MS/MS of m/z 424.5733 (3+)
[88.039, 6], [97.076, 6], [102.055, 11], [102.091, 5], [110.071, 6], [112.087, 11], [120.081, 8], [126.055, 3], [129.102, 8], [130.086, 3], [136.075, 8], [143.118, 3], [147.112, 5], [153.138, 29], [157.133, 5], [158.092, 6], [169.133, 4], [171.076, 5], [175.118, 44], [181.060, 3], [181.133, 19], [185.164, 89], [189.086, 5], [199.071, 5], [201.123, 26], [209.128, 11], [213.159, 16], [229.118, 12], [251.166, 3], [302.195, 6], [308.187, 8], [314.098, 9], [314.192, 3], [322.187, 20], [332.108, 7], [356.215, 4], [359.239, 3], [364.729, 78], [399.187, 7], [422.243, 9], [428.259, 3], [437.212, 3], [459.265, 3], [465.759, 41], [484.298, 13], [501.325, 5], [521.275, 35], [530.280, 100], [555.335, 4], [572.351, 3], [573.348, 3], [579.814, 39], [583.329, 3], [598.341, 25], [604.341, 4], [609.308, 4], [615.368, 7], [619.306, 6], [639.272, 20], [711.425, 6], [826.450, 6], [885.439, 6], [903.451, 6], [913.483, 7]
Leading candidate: LVESDINGLRR - 50%; else LVESDLNGLRR - 50%
Mass alone cannot separate the I and L versions.
Observed mass: 1270.698 Da
Fragment matches, assuming the first:
[88.039, 6] imm D, [97.076, 6] ?, [102.055, 11] imm E, [102.091, 5] ?, [110.071, 6] ?, [112.087, 11] imm R-NH3, [120.081, 8] ?, [126.055, 3] ?, [129.102, 8] ?, [130.086, 3] ?, [136.075, 8] ?, [143.118, 3] ?, [147.112, 5] ?, [153.138, 29] ?, [157.133, 5] ?, [158.092, 6] y1-NH3, [169.133, 4] ?, [171.076, 5] ?, [175.118, 44] y1, [181.060, 3] ?, [181.133, 19] ?, [185.164, 89] a2, [189.086, 5] ?, [199.071, 5] ?, [201.123, 26] int(VE-CO), [209.128, 11] ?, [213.159, 16] b2, [229.118, 12] int(VE), [251.166, 3] y4++, [302.195, 6] ?, [308.187, 8] y5++, [314.098, 9] int(ESD-H2O), [314.192, 3] y2-NH3, [322.187, 20] ?, [332.108, 7] int(ESD), [356.215, 4] y6-NH3++, [359.239, 3] ?, [364.729, 78] y6++, [399.187, 7] ?, [422.243, 9] y7++, [428.259, 3] ?, [437.212, 3] ?, [459.265, 3] ?, [465.759, 41] y8++, [484.298, 13] y4-NH3, [501.325, 5] y4, [521.275, 35] y9-H2O++, [530.280, 100] y9++, [555.335, 4] ?, [572.351, 3] ?, [573.348, 3] ?, [579.814, 39] y10++, [583.329, 3] ?, [598.341, 25] y5-NH3, [604.341, 4] ?, [609.308, 4] ?, [615.368, 7] y5, [619.306, 6] ?, [639.272, 20] ?, [711.425, 6] y6-NH3, [826.450, 6] y7-NH3, [885.439, 6] ?, [903.451, 6] ?, [913.483, 7] y8-NH3

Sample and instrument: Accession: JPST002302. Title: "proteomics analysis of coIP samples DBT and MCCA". The sample comes from Mus musculus. Recorded for this sample: treatment: anti-MCCA antibody pull-down. The proteins had been digested by trypsin. Instrument: Q Exactive; fragmentation: HCD.